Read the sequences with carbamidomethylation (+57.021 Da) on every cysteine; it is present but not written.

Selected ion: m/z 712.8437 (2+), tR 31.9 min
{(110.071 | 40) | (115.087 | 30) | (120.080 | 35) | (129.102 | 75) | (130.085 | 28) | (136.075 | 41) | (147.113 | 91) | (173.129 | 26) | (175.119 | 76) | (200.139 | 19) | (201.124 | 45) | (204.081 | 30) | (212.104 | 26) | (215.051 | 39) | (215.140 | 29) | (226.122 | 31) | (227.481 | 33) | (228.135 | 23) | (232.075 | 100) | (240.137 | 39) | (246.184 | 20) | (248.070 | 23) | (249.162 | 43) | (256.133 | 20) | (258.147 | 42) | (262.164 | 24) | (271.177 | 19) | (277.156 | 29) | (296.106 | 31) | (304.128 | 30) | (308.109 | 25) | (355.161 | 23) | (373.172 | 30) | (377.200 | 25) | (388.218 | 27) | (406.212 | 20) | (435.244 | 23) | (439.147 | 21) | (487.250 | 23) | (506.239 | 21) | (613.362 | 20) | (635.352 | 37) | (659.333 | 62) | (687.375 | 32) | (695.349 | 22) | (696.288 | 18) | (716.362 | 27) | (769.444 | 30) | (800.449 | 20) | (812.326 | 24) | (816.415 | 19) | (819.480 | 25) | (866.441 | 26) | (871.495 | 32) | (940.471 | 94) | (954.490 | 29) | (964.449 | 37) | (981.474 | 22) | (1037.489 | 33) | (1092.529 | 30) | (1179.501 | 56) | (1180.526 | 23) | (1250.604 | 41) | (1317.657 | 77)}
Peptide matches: {"SSGCDVALPGVNVK with a sodium ion in place of a proton (+21.982 Da) (unlocalised)": "tentative, 40%", "something else": "tentative, 60%"}
Fragment assignments:
ion	m/z
y1-H2O	129.102
y1-NH3	130.085
y1	147.113
y2	246.184
y6	613.362
b8	812.326
b12	1179.501
y12	1250.604

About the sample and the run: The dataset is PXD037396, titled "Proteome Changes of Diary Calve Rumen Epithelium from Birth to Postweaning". The origin of the sample is Bos taurus. Sample details: strain: Holstein; material: rumen epithelium. Proteolysis: trypsin. Recorded with HCD fragmentation (instrument: Q Exactive HF).